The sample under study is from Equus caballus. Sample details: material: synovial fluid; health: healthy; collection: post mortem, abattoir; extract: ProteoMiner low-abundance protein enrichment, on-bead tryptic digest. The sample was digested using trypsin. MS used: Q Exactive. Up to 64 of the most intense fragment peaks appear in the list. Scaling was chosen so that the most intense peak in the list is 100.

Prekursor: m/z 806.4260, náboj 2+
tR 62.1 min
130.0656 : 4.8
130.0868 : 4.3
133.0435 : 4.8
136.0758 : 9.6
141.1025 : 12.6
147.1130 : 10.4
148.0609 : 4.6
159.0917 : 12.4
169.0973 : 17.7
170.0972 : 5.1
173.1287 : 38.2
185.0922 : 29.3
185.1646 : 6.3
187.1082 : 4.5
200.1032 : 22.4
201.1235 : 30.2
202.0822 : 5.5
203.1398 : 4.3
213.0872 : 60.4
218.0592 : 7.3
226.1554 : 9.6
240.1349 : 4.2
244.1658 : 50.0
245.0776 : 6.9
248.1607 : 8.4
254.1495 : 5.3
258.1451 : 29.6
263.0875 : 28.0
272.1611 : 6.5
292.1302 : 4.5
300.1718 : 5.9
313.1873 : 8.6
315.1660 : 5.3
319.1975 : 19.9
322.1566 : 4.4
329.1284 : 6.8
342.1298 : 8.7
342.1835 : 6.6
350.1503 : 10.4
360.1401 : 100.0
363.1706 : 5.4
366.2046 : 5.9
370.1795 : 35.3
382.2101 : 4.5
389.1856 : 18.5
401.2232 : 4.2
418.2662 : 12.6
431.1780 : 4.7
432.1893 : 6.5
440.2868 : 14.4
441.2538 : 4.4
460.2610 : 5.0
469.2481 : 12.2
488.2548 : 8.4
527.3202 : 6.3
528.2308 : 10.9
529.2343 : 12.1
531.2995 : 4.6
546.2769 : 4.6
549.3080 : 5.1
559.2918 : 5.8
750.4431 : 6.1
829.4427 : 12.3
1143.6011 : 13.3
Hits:
* C(+39.99)ILVSNLSNTSPVPK (prob. 70%)
Annotated peaks:
244.17 y(2)
370.18 b(3)
440.29 y(4)
1143.60 y(11)
829.44 y(8)
469.25 b(4)
147.11 y(1)
226.16 y(2)-H2O
342.18 a(3)
527.32 y(5)
441.25 a(4)
130.09 y(1)-NH3